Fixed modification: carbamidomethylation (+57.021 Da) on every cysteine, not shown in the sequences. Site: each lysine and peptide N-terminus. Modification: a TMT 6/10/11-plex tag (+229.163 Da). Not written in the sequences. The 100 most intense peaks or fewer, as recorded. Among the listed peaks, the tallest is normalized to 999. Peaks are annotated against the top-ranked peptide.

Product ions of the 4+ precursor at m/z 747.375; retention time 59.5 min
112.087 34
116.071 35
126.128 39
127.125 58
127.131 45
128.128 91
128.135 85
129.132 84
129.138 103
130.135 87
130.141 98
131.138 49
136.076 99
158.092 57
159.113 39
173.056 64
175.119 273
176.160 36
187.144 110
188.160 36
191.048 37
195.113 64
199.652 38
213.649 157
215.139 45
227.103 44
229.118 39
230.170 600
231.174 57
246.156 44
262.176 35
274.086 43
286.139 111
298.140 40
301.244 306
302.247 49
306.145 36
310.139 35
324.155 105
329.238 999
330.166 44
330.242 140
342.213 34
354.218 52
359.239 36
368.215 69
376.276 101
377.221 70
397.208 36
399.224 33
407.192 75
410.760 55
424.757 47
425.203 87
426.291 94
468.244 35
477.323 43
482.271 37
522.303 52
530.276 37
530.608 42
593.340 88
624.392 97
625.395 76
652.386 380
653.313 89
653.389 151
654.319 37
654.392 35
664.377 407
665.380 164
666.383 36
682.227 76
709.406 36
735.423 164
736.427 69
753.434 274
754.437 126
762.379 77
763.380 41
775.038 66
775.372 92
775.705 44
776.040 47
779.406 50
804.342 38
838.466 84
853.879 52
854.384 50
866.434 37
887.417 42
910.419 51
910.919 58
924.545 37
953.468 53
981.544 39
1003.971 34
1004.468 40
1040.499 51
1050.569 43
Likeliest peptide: unknown
Measured neutral mass: 2985.471 Da

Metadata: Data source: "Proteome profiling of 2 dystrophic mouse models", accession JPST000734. In terms of species, the sample is from Mus musculus. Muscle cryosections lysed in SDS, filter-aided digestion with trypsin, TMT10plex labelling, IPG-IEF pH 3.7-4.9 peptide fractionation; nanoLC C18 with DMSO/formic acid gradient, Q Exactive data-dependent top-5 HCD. Experimental condition: strain: C57BL/6 background; material: tibialis anterior muscle; health: mixed: healthy and Duchenne muscular dystrophy models; time: 16 weeks of age; multiplexed genotypes: wild type, mdx, mdx52 (3 mice each); fraction: IEF fraction 15. Proteolysis: trypsin. Mass spectrometer: Q Exactive. Fragmentation method: HCD.